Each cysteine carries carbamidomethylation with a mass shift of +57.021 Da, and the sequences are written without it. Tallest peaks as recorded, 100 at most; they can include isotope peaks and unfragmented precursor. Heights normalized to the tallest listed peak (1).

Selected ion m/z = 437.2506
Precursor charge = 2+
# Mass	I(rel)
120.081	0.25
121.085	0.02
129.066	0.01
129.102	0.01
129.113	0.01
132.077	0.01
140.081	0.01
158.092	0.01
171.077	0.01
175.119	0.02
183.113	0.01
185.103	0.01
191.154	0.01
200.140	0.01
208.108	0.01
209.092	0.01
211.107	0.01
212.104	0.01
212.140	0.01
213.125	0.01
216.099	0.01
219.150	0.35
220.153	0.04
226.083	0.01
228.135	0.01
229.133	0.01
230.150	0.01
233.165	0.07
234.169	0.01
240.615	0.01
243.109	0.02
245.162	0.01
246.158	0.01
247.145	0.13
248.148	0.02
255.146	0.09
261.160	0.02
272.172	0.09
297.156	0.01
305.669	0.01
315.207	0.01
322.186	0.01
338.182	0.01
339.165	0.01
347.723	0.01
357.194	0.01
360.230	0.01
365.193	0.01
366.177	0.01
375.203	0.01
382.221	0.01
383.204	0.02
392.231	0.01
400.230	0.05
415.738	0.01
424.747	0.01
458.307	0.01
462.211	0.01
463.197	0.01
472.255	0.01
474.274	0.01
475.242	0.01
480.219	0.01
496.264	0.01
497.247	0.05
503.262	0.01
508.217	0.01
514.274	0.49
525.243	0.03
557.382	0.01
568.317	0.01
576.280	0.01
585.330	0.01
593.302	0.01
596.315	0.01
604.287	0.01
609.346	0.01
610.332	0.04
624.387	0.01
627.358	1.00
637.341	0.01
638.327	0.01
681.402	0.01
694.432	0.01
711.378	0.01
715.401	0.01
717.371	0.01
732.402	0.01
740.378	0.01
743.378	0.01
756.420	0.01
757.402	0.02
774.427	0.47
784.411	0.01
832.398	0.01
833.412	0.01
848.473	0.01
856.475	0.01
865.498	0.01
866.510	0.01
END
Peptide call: VFINQPR, 0.99
Mods: none | Matched intensity: 93% | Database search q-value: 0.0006 | Observed mass: 872.487 Da | Residues the ladder does not order: none
Peak assignments:
imm F: 120.081
imm F isotope: 121.085
imm R: 129.113
y1-NH3: 158.092
y1: 175.119
int(IN-CO): 200.140
a2: 219.150
a2 isotope: 220.153
int(IN): 228.135
b2-H2O: 229.133
int(FI-CO): 233.165
int(FI-CO) isotope: 234.169
int(NQ): 243.109
b2: 247.145
b2 isotope: 248.148
y2-NH3: 255.146
int(FI): 261.160
y2: 272.172
y5-NH3++: 305.669
b3: 360.230
int(FIN): 375.203
y3-H2O: 382.221
y3-NH3: 383.204
y3: 400.230
b4: 474.274
y4-H2O: 496.264
y4-NH3: 497.247
int(FINQ): 503.262
y4: 514.274
y5-NH3: 610.332
y5: 627.358
y6-NH3: 757.402
y6: 774.427

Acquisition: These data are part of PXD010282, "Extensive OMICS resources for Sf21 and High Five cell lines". Organisms in this study: Spodoptera frugiperda and Trichoplusia ni. Protease for the digest: trypsin. Multiply charged fragments may be listed at their singly charged m/z, since the data were charge-deconvoluted.